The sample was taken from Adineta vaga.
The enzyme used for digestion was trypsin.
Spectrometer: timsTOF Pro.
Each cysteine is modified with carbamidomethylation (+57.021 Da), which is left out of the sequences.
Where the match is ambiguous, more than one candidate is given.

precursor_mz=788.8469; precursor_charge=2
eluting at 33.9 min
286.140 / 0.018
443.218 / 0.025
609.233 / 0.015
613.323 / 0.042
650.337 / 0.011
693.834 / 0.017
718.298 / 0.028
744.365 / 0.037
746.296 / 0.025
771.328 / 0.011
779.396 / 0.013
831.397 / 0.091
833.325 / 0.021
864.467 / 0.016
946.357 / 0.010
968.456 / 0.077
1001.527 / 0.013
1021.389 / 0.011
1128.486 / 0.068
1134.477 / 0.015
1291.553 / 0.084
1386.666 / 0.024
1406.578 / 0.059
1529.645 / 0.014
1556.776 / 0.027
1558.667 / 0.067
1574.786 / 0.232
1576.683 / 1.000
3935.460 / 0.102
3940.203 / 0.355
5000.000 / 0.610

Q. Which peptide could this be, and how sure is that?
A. GLDYCHSMGIMHR
P(correct): 99%

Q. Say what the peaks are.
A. b3 286.14, y3 443.22, b5 609.23, y5 613.32, a6 718.30, y6 744.37, b6 746.30, y7 831.40, b7 833.33, b8-18 946.36, y8 968.46, b9 1021.39, y9 1128.49, b10 1134.48, y10 1291.55, y11 1406.58, prec 1576.68

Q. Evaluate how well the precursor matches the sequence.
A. The m/z should be 788.8445 in theory, so the error is +3.0 ppm.

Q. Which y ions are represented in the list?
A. y3, y5, y6, y7, y8, y9, y10 and y11.